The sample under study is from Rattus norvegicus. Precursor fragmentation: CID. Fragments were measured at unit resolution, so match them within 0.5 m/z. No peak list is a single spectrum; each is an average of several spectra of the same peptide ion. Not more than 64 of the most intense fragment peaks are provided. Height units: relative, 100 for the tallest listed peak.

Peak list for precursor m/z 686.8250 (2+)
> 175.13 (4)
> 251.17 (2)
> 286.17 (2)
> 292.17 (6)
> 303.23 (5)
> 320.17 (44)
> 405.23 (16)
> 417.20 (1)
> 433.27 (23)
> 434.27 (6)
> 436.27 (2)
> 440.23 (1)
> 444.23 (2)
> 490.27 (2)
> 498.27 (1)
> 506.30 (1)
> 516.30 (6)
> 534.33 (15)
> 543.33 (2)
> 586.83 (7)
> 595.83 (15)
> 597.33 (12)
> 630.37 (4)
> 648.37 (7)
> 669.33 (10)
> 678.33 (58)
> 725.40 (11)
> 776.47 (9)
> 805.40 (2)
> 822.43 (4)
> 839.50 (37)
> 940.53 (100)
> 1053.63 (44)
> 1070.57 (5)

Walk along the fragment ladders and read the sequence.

The neutral mass calculated from the precursor m/z 686.8250 and charge 2+ is 1371.635 Da.

Stepping through the y ions from the C-terminus, beginning from water plus a proton (19.018):
y1 175.13: +156.11 = R
y3 434.27: +259.14 = a mass that would fit C + R, or K/Q + M
y4 597.33: +163.06 = Y
y5 725.40: +128.07 = K/Q
y6 839.50: +114.10 = N
y7 940.53: +101.03 = T
y8 1053.63: +113.10 = L/I
Interval from the last y ion to the full peptide (MH+): 319.01 = a mass that would fit R + Y

b fragments, read from the N-terminus, starting with one proton (1.007):
b 320.17: +319.16 = a mass that would fit R + Y
b 433.27: +113.10 = L/I
b 534.33: +101.06 = T
b 648.37: +114.04 = N
b 776.47: +128.10 = K/Q
b 1070.57: +294.10 = a mass that would fit F + F, or F + M(+15.99), or M + Y, or M(+15.99) + M(+15.99)
How far from the last b ion to MH+ minus water? 284.06 = a mass that would fit F + H, or H + M(+15.99), or K/Q + R

Joining the ladders at b 1070.57 and y 434.27: 131.19 = M
Joining the ladders at b 1070.57 and y 175.13: 127.95 = K/Q

What the steps support is [319.16 Da]LTN(K/Q)YM(K/Q)R; they leave the rest open. L = Leu or Ile.

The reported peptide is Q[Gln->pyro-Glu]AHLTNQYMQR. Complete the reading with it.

319.16: Q[Gln->pyro-Glu]AH, 319.128 by calculation
Calculated mass 1371.635 Da; observed 1371.635 Da.

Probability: 0.99
Peak identities:
ion	m/z
y1+	175.13
y3+	434.27
y4+	597.33
y5+	725.40
y6+	839.50
y7+	940.53
y8+	1053.63
y9++	595.83
b3+	320.17
b4+	433.27
b5+	534.33
b6+	648.37
b7+	776.47
b9+	1070.57
y2-NH3+	286.17
y3-NH3+	417.20
y6-NH3+	822.43
y9-H2O++	586.83
b5-H2O+	516.30
b6-H2O+	630.37
a3+	292.17
a4+	405.23